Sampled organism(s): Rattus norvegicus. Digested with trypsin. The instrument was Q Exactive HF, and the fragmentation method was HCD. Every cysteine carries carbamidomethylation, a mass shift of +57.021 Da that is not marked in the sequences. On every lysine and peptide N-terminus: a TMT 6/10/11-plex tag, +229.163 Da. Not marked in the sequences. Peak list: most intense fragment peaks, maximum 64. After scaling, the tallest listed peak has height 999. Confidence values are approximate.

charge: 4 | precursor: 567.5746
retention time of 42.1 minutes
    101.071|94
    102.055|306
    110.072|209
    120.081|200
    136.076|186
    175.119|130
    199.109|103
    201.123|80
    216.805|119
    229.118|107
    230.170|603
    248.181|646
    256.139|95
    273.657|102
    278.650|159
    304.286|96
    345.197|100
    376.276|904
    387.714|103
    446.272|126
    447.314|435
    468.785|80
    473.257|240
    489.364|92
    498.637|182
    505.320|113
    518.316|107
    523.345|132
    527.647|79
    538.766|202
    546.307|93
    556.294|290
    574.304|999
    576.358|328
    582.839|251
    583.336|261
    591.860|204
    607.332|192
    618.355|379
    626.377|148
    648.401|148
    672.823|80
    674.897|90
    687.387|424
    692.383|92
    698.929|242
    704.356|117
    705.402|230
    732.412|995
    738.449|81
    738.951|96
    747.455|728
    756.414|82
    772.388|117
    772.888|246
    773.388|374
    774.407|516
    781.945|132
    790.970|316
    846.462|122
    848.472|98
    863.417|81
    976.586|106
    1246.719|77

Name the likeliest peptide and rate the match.
FSDKVEAIDVEEAK
Match probability: 99%

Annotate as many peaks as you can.
- y1, 376.276
- y2, 447.314
- y3, 576.358
- y4, 705.402
- b4++, 468.785
- b5++, 518.316
- b6++, 582.839
- b7++, 618.355
- b8++, 674.897
- b9++, 732.412
- b10++, 781.945
- b11++, 846.462
- y4-H2O, 687.387
- imm E, 102.055
- imm F, 120.081
- intact tag, 230.170
- b6++ M+1, 583.336

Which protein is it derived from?
DNA replication licensing factor MCM4 (Mcm4, A6JSR9), residues 748 to 761.